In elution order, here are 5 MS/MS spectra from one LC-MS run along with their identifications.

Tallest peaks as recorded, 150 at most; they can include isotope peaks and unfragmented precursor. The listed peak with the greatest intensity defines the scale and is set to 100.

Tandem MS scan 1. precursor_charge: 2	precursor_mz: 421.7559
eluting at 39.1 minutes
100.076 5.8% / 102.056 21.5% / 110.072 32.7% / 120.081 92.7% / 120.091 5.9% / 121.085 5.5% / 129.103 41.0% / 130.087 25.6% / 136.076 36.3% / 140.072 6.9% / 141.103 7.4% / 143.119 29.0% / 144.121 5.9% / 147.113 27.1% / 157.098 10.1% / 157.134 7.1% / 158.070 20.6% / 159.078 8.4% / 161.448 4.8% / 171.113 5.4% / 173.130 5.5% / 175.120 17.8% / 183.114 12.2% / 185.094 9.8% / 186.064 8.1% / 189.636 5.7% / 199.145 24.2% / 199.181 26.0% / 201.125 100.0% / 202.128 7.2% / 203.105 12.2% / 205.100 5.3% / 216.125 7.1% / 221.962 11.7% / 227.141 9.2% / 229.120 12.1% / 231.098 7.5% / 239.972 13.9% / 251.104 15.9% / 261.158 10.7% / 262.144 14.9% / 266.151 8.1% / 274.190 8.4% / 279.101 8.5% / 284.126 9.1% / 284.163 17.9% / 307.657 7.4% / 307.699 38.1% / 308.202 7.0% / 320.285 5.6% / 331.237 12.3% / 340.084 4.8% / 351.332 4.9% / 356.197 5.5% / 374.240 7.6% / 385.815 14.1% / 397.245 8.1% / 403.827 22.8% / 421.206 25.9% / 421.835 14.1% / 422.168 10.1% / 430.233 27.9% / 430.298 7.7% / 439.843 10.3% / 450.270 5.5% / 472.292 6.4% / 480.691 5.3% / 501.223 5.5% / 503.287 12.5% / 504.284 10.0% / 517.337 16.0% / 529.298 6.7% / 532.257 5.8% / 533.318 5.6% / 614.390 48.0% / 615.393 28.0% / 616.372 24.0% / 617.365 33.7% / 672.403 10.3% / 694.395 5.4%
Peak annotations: 147.113 is y1 | 331.237 is y3 | 517.337 is y5 | 614.390 is y6 | 307.699 is y6++ | 229.120 is b2 | 129.103 is y1-H2O | 130.087 is y1-NH3 | 201.125 is a2 | 266.151 is PSV-H2O internal | 284.163 is PSV internal | 397.245 is LPSV internal | 202.128 is a2 isotope | 308.202 is y6++ isotope | 615.393 is y6 isotope
Rank 1: DLPSVLAK [firm]
Share of listed intensity explained: 32%; Order not shown by the fragments: D1-L2, S4-V5, L6-A7

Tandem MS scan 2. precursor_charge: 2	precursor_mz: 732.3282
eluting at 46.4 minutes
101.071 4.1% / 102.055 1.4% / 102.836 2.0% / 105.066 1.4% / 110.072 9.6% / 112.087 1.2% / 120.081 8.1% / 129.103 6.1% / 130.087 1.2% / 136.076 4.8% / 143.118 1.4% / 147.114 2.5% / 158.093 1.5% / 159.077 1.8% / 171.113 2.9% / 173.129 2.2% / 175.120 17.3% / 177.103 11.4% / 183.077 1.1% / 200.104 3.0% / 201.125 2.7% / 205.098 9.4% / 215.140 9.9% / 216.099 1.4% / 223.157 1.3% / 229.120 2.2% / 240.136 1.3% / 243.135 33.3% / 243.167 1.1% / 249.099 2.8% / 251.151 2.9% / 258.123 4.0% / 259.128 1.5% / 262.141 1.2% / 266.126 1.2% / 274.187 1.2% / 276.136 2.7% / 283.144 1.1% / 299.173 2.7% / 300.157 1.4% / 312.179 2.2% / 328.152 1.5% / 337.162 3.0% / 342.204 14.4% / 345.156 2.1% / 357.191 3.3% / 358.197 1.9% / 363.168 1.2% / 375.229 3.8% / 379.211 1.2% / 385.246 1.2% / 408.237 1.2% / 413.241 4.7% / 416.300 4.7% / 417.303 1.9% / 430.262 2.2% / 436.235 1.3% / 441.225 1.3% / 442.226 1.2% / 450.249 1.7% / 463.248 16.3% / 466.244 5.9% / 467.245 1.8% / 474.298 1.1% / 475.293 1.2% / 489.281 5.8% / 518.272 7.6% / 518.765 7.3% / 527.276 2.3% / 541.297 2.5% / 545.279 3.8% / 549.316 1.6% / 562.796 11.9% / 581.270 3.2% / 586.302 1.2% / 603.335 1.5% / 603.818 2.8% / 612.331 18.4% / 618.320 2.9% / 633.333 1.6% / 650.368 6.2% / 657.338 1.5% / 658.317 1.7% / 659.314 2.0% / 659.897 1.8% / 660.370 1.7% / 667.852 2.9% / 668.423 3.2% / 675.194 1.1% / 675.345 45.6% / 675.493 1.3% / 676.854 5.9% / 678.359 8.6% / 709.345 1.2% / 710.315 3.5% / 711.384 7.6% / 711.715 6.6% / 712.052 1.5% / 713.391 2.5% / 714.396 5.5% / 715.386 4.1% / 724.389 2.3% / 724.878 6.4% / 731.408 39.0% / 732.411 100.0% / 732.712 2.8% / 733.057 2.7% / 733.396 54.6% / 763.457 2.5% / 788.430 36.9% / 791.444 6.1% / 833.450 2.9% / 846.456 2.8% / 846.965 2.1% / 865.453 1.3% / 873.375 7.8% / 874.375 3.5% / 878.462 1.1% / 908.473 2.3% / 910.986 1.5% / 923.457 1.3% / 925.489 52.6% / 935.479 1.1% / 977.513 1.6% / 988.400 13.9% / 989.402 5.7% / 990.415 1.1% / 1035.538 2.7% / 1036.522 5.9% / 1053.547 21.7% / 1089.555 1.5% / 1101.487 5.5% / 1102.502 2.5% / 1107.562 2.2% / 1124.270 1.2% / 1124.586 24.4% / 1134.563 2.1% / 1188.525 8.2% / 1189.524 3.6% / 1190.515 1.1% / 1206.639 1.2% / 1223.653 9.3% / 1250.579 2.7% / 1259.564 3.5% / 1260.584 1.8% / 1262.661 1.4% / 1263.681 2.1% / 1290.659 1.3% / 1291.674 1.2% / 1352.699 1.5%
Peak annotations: 175.120 is y1 | 466.244 is y4 | 581.270 is y5 | 710.315 is y6 | 873.375 is y7 | 988.400 is y8 | 1101.487 is y9 | 1188.525 is y10 | 1259.564 is y11 | 205.098 is b2 | 276.136 is b3 | 363.168 is b4 | 158.093 is y1-NH3 | 258.123 is b3-H2O | 345.156 is b4-H2O | 177.103 is a2 | 102.055 is imm. E | 112.087 is imm. R-NH3 | 120.081 is imm. F | 136.076 is imm. Y | 259.128 is b3-H2O isotope | 467.245 is y4 isotope | 874.375 is y7 isotope | 989.402 is y8 isotope | 1189.524 is y10 isotope
Rank 1: GFASLDYEDAGYR [firm]
Share of listed intensity explained: 15%; Order not shown by the fragments: G1-F2, A10-Y12

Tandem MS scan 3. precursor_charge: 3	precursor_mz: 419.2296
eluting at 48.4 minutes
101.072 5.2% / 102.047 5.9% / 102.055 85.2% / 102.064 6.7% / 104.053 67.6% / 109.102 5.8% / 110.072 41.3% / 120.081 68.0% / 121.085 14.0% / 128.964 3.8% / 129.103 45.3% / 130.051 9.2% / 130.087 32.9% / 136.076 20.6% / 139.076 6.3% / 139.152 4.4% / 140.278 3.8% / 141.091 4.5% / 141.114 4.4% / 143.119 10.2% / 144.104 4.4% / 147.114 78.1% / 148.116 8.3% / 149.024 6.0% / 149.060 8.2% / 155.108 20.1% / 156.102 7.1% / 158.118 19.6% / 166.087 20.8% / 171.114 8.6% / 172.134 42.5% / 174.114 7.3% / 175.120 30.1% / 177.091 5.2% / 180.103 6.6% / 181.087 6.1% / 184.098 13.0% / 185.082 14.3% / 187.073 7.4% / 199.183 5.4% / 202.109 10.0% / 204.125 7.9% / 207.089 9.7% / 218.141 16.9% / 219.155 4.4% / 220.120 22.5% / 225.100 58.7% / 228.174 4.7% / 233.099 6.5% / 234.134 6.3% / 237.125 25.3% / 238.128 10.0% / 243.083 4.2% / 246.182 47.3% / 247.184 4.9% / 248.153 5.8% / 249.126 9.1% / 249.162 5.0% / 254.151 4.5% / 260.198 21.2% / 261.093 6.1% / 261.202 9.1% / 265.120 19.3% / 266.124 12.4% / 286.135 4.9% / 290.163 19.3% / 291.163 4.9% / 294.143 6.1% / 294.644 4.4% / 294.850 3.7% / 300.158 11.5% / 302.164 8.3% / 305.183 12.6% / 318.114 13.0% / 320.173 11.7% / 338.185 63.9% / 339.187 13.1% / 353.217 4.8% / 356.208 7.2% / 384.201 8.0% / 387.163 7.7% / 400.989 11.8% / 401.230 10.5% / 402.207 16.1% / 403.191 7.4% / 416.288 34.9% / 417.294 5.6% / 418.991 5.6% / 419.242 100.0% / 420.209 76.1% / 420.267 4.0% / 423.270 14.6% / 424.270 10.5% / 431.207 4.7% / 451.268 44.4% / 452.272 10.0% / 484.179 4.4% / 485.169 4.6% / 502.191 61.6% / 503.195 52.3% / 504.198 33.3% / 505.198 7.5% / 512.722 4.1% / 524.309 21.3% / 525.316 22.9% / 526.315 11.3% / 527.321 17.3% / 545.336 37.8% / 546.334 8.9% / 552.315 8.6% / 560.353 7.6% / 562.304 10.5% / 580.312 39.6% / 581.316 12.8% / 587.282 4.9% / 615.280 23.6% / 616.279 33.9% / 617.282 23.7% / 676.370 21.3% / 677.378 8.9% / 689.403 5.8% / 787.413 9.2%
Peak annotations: 147.114 is y1 | 246.182 is y2 | 416.288 is y4 | 545.336 is y5 | 676.370 is y6 | 225.100 is b2 | 338.185 is b3 | 451.268 is b4 | 580.312 is b5 | 129.103 is y1-H2O | 130.087 is y1-NH3 | 228.174 is y2-H2O | 527.321 is y5-H2O | 787.413 is y7-H2O | 207.089 is b2-H2O | 320.173 is b3-H2O | 562.304 is b5-H2O | 552.315 is a5 | 300.158 is EGI internal | 318.114 is MEG internal | 102.055 is imm. E | 104.053 is imm. M | 110.072 is imm. H | 148.116 is y1 isotope | 247.184 is y2 isotope | 339.187 is b3 isotope | 417.294 is y4 isotope | 452.272 is b4 isotope | 581.316 is b5 isotope | 677.378 is y6 isotope
Rank 1: HSLLEMEGIVK [firm]
Share of listed intensity explained: 40%; Order not shown by the fragments: H1-S2, G8-I9

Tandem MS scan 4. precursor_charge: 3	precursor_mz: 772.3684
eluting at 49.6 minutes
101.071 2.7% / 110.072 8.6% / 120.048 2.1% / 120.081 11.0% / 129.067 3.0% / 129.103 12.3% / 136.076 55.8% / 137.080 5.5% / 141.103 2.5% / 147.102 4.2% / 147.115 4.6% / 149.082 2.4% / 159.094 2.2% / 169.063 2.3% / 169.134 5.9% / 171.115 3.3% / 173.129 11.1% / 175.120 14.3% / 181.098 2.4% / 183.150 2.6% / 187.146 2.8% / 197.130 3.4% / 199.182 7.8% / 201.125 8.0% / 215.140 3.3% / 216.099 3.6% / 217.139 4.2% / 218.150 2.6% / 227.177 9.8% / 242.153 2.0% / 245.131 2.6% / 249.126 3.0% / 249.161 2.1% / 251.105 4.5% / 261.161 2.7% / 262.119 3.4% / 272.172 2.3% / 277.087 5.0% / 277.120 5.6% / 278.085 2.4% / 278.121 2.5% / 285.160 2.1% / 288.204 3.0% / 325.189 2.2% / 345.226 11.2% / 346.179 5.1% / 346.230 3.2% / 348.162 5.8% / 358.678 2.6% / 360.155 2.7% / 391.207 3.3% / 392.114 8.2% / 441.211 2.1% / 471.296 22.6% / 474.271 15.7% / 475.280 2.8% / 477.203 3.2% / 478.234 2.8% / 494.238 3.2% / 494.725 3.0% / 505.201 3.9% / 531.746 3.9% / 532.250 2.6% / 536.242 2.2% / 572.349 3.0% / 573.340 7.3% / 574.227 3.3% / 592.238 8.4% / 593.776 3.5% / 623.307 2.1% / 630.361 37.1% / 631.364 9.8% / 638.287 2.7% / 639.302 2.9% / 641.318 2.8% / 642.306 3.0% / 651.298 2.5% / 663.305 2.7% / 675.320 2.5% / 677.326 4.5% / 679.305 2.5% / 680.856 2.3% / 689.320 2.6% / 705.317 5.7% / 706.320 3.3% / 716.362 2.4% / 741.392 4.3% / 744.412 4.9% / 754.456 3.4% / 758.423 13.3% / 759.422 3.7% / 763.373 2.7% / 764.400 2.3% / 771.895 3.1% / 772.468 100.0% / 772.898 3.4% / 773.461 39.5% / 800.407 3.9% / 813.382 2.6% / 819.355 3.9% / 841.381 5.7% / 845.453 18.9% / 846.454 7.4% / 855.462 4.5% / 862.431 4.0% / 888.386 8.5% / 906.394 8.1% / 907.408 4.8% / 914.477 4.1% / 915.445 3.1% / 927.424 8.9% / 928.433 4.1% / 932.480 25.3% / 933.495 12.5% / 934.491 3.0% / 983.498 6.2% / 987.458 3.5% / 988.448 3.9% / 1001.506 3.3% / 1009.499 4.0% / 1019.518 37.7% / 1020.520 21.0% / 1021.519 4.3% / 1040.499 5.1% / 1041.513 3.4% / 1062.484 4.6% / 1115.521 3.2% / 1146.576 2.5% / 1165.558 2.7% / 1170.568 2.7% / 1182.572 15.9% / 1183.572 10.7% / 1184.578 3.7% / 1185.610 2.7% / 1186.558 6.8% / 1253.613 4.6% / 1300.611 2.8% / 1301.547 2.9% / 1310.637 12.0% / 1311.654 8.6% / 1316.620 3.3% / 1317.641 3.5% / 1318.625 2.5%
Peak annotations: 175.120 is y1 | 288.204 is y2 | 345.226 is y3 | 474.271 is y4 | 573.340 is y5 | 630.361 is y6 | 758.423 is y7 | 845.453 is y8 | 932.480 is y9 | 1019.518 is y10 | 1182.572 is y11 | 1253.613 is y12 | 1310.637 is y13 | 862.431 is y18++ | 201.125 is b2 | 348.162 is b3 | 477.203 is b4 | 592.238 is b5 | 705.317 is b6 | 819.355 is b8 | 906.394 is b9 | 1062.484 is b11 | 741.392 is y7-NH3 | 914.477 is y9-H2O | 1001.506 is y10-H2O | 1165.558 is y11-NH3 | 574.227 is b5-H2O | 641.318 is b6-CH4SO | 888.386 is b9-H2O | 987.458 is b10-H2O | 1115.521 is b12-H2O | 173.129 is a2 | 677.326 is a6 | 129.067 is GA internal | 171.115 is IG internal | 216.099 is SQ internal | 251.105 is YS internal | 277.087 is M[+15.9949]E internal | 285.160 is QGV internal | 360.155 is SSQG internal | 392.114 is M[+15.9949]ED internal | 505.201 is LM[+15.9949]ED internal | 101.071 is imm. Q | 136.076 is imm. Y | 137.080 is imm. Y isotope | 346.230 is y3 isotope | 631.364 is y6 isotope | 706.320 is b6 isotope | 759.422 is y7 isotope | 846.454 is y8 isotope | 1020.520 is y10 isotope | 1021.519 is y10 2nd isotope | 1183.572 is y11 isotope | 1184.578 is y11 2nd isotope
Rank 1: SLM[+15.9949]EDIGGSVGAYSSSQGVEGIR [firm]
Share of listed intensity explained: 50%; Order not shown by the fragments: S1-L2

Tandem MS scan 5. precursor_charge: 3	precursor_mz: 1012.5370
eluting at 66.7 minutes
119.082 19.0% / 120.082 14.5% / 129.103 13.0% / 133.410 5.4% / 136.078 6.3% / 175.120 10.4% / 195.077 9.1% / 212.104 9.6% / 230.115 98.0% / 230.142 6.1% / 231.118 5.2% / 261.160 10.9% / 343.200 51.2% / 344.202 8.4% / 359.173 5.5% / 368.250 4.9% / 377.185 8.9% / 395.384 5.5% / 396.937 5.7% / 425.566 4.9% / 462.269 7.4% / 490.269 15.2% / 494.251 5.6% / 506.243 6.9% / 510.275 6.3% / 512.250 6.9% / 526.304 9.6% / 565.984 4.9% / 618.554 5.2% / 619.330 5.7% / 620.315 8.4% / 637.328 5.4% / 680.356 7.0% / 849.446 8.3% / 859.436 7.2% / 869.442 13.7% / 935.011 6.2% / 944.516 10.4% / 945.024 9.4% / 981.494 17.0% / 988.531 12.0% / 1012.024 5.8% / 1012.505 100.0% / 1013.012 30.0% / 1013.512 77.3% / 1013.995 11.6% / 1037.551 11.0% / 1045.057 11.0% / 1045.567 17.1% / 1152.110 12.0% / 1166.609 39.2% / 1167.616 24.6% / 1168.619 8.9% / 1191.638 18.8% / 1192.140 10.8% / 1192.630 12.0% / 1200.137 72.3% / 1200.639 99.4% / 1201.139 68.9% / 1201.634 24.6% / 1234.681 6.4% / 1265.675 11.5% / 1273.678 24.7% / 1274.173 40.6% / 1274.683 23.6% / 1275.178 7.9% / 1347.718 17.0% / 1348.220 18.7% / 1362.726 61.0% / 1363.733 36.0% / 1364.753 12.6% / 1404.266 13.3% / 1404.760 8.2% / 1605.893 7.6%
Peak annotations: 175.120 is y1 | 869.442 is y7 | 1166.609 is y10 | 1265.675 is y11 | 1362.726 is y12 | 944.516 is y17++ | 1045.057 is y19++ | 1200.137 is y22++ | 1273.678 is y23++ | 230.115 is b2 | 343.200 is b3 | 490.269 is b4 | 637.328 is b5 | 1191.638 is y22-NH3++ | 212.104 is b2-H2O | 619.330 is b5-H2O | 620.315 is b5-NH3 | 261.160 is LF internal | 359.173 is FPN internal | 506.243 is FFPN internal | 512.250 is PNVNS internal | 526.304 is PSVNK internal | 120.082 is imm. F | 136.078 is imm. Y | 231.118 is b2 isotope | 344.202 is b3 isotope | 945.024 is y17++ isotope | 1045.567 is y19++ isotope | 1167.616 is y10 isotope | 1168.619 is y10 2nd isotope | 1192.140 is y22-NH3++ isotope | 1200.639 is y22++ isotope | 1201.139 is y22++ 2nd isotope | 1201.634 is y22++ 3rd isotope | 1274.173 is y23++ isotope | 1274.683 is y23++ 2nd isotope | 1275.178 is y23++ 3rd isotope | 1363.733 is y12 isotope
Rank 1: TQLFFPNVNSPSVNKPVPSISLETYTR [good]
Share of listed intensity explained: 64%; Order not shown by the fragments: T1-Q2, P6-V8, N9-S10, P11-K15, P18-I20, S21-T26

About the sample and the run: The material is from Saccharomyces cerevisiae. The study screens AMPylated (and phosphorylated) proteins in yeast mitochondria from wild-type cells and cells lacking the SelO-family AMPylase Fmp40. Percoll-purified mitochondria from both strains were analysed label-free, alongside Trx3-myc pull-downs from both backgrounds. A role for Atp16 serine 29 modification in ATP synthase coupling was then tested with point mutants. Enzyme used for proteolysis: trypsin. Fragmentation | HCD.